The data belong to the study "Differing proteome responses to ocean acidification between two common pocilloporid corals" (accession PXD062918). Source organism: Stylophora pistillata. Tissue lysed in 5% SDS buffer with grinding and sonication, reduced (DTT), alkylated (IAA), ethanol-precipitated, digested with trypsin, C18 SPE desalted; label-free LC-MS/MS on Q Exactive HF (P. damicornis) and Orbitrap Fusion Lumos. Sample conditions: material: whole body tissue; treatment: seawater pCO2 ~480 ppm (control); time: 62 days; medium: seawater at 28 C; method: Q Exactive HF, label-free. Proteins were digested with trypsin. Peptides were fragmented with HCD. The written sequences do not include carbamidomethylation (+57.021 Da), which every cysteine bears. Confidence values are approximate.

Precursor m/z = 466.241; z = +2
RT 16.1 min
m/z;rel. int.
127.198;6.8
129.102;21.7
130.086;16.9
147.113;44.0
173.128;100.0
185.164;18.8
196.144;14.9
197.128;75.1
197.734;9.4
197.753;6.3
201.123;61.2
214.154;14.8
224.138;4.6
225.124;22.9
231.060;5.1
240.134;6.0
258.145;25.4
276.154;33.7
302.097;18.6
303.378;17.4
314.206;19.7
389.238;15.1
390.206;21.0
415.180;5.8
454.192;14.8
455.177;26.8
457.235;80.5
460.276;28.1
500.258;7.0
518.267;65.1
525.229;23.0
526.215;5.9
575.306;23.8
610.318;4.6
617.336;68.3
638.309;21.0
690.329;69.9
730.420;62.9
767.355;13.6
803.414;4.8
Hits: {"QLDDALEK": "99%"}
Modified residues: none; Formula: C39H66N10O16; Monoisotopic mass: 930.4658 Da; Intensity explained: 49%; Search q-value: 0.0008; Precursor neutral mass: 930.467 Da
Identified fragments:
- 147.113: y1 +K
- 276.154: y2 +E
- 389.238: y3 +L
- 460.276: y4 +A
- 575.306: y5 +D
- 690.329: y6 +D
- 803.414: y7 +L
- 129.102: y1-H2O
- 130.086: y1-NH3
- 258.145: y2-H2O
- 224.138: b2-H2O
- 225.124: b2-NH3
- 454.192: b4-H2O
- 455.177: b4-NH3
- 525.229: b5-H2O
- 526.215: b5-NH3
- 638.309: b6-H2O
- 767.355: b7-H2O
- 214.154: a2
- 457.235: parent-H2O^2
- 231.060: internal DD
- 302.097: internal DDA
- 415.180: internal LDDA